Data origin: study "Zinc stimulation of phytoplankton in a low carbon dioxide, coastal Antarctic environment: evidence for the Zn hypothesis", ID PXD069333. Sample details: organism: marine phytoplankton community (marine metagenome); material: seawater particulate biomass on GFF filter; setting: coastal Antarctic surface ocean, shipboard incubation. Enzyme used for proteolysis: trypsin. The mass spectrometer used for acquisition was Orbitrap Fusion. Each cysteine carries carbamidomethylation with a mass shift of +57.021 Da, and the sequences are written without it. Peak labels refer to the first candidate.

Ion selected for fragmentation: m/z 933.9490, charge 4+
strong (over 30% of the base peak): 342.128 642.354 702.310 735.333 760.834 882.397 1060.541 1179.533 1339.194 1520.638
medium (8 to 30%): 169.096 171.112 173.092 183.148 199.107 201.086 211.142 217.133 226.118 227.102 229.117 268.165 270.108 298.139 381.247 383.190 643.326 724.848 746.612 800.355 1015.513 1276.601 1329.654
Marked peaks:
735.333	y6+
882.397	y7+
1179.533	y10+
1520.638	y13+
760.834	y13++
201.086	b2+
642.354	b6+
1060.541	b10+
1329.654	b13+
173.092	a2+
169.096	internal AP
171.112	internal LG
183.148	internal PL-CO
199.107	internal TP
211.142	internal PL
227.102	internal PE
229.117	internal DL
268.165	internal PLG
270.108	internal PGD
298.139	internal APE
342.128	internal PED
381.247	internal PLGL
383.190	internal PGDL
Putative peptide: AETALRPGYTPGDLGFDPLGLAPEDPAEFAEMQEK
Estimated probability: 60%
Could also be: something else (prob. 40%)
Measured neutral mass: 3731.767 Da